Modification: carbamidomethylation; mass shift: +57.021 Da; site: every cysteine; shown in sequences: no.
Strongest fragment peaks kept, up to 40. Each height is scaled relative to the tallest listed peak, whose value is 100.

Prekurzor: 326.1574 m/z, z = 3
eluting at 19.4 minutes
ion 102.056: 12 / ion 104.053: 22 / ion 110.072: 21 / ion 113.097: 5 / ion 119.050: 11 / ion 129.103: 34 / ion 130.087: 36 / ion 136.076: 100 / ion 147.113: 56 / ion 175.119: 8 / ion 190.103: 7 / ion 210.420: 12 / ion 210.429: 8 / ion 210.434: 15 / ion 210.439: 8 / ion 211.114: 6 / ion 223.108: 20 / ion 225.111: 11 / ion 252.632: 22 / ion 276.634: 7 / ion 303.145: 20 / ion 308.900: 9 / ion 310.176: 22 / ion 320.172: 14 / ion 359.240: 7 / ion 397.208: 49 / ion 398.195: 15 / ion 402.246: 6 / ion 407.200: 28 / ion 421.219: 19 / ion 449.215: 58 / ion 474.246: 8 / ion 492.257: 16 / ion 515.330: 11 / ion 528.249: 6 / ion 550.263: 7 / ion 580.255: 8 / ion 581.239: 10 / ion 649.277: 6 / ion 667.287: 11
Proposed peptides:
  YREMSYK	near certain, 99%
Formula: C43H65N11O13S; Monoisotopic mass: 975.4484 Da; Share of listed intensity explained: 71%; Cleavages seen: 6 of 6; Organism: Homo sapiens; Residues whose order the peaks leave open: none
Marked peaks:
y1 147.113
y2 310.176
y3 397.208
y4 528.249
y6++ 407.200
b2 320.172
b3 449.215
b3++ 225.111
b4 580.255
b5 667.287
y1-H2O 129.103
y1-NH3 130.087
y3-H2O++ 190.103
y6-H2O++ 398.195
b2-NH3 303.145
b5-H2O 649.277
a3 421.219
E immonium 102.056
M immonium 104.053
Y immonium 136.076

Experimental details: Taxon: Homo sapiens. Recorded for this sample: strain: U2OS; material: cells; method: Q Exactive HF; fraction: F1. Digestion: trypsin. Precursor fragmentation: HCD.